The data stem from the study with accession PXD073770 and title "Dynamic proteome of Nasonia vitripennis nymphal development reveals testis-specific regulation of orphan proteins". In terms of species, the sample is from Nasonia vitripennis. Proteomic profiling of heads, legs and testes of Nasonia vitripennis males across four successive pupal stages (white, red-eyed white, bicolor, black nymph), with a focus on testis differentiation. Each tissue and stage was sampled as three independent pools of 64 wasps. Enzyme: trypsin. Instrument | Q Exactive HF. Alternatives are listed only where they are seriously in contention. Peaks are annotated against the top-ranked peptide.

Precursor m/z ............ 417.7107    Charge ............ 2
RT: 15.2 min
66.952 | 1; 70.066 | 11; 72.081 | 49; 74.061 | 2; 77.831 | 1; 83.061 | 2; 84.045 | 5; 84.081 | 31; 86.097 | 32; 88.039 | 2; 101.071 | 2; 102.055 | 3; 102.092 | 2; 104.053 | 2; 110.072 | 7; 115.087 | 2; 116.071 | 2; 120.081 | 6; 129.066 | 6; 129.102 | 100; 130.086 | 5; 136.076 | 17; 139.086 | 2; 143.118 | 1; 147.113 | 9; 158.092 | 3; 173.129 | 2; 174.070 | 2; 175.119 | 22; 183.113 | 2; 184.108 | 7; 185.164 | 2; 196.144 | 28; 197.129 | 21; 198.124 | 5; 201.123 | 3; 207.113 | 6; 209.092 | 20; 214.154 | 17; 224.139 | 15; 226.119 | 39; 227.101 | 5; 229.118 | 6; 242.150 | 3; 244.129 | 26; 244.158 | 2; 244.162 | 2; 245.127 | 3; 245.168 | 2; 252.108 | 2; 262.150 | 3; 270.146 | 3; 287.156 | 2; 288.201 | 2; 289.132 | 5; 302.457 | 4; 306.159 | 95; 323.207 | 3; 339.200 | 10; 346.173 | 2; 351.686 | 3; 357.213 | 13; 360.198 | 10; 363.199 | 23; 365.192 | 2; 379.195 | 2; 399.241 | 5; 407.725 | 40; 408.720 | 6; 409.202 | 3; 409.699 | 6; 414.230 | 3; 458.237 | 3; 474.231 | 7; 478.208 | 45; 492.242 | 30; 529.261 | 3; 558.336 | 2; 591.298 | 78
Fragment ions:
  175.119 y1
  306.159 y2
  478.208 y4
  360.198 y6(2+)
  244.129 b2
  357.213 b3
  414.230 b4
  529.261 b5
  158.092 y1-17
  289.132 y2-17
  351.686 y6-17(2+)
  226.119 b2-18
  227.101 b2-17
  339.200 b3-18
  88.039 a1
  84.081 Imm-K-17
  86.097 Imm-L/I
  104.053 Imm-M
Match: DKIGDMR (0.99)
PTMs: none
Calculated mass: 833.4065 Da
Error: +0.4 ppm
Matched intensity: 36%
Cleavages seen: 6 of 6
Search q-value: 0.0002
Protein: Tetratricopeptide SHNi-TPR domain-containing protein (100121842, A0A7M7GFB5)
Stretches of unproven order: none